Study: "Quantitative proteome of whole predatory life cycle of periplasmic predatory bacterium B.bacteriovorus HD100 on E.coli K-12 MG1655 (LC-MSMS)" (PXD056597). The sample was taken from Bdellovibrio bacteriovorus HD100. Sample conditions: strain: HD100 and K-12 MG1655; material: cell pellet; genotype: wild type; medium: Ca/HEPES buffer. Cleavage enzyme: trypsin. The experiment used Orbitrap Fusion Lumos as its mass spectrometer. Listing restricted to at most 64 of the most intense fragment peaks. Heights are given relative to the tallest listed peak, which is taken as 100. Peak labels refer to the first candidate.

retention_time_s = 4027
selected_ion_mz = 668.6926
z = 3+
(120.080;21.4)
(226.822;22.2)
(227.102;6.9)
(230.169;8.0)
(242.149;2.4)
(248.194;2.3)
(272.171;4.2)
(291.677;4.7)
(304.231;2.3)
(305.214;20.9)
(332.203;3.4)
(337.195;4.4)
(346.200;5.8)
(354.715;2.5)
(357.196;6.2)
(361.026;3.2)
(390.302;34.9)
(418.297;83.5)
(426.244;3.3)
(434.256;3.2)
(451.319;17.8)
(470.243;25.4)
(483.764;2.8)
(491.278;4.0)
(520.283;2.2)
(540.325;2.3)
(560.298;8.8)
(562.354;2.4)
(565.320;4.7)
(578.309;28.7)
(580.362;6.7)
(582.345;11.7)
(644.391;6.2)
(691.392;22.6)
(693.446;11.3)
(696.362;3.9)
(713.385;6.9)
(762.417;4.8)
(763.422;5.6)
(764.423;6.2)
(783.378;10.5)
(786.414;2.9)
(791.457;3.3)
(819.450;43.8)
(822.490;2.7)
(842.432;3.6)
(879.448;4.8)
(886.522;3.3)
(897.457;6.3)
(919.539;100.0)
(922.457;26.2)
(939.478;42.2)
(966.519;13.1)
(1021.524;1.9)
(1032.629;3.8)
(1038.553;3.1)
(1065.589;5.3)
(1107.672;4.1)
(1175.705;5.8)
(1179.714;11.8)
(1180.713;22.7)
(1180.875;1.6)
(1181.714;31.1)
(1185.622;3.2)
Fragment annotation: 272.171: y2; 582.345: y5; 291.677: y5++; 713.385: y6; 357.196: y6++; 842.432: y7; 939.478: y8; 470.243: y8++; 1038.553: y9; 1185.622: y10; 434.256: b1; 491.278: b2; 578.309: b3; 691.392: b4; 819.450: b5; 966.519: b6; 1065.589: b7; 565.320: y5-NH3; 696.362: y6-NH3; 922.457: y8-NH3; 1021.524: y9-NH3; 560.298: b3-H2O; 791.457: a5; 120.080: immonium F; 305.214: intact tag
Best candidate: [TMTpro]-EGSLQFVPEMPGRPR
Chance of being right: 99%
Next best: none found
Mods: a TMTpro tag on the N-terminus | Theoretical neutral mass: 2003.0583 Da | Precursor error: -1.2 ppm | Share of listed intensity explained: 41% | Bonds covered: 11 of 14 | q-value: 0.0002 | Protein: ABC-type multidrug transporter with fused ATPase and permease domains (Bd2583, Q6MK31)